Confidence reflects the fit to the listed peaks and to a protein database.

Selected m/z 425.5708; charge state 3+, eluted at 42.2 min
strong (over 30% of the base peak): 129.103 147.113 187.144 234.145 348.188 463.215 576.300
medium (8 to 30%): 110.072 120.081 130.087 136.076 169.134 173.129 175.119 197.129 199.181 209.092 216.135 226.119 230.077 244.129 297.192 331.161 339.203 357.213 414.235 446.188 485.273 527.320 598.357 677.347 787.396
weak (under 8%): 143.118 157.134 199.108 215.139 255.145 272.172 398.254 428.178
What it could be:
* DKILGATIDNSK: high, 99%
Elemental formula: C54H95N15O20; Monoisotopic mass: 1273.6878 Da; Intensity explained: 75%; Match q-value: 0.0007; Source protein: Keratin, type I cytoskeletal 19 (Krt19, P19001); Location: 142-153; Order not shown by the fragments: D1-K2, L4-G5
Annotated peaks: y1-H2O 129.103 | y1-NH3 130.087 | y1 147.113 | int(TI-CO) 187.144 | int(TI-H2O) 197.129 | int(TI) 215.139 | a2 216.135 | b2-H2O 226.119 | int(DN) 230.077 | y2 234.145 | b2 244.129 | y3-NH3 331.161 | b3-H2O 339.203 | y3 348.188 | b3 357.213 | y4-NH3 446.188 | y4 463.215 | b5 527.320 | y5 576.300 | b6 598.357 | y6 677.347 | y8-H2O 787.396

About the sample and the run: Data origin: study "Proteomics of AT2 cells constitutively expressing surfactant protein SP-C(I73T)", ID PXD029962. Sample from Mus musculus. Recorded for this sample: strain: C57BL/6J; material: isolated lung alveolar type 2 cells; genotype: wild type (WT/CreERT). Digestion was done with trypsin. Instrument: Q Exactive HF, HCD.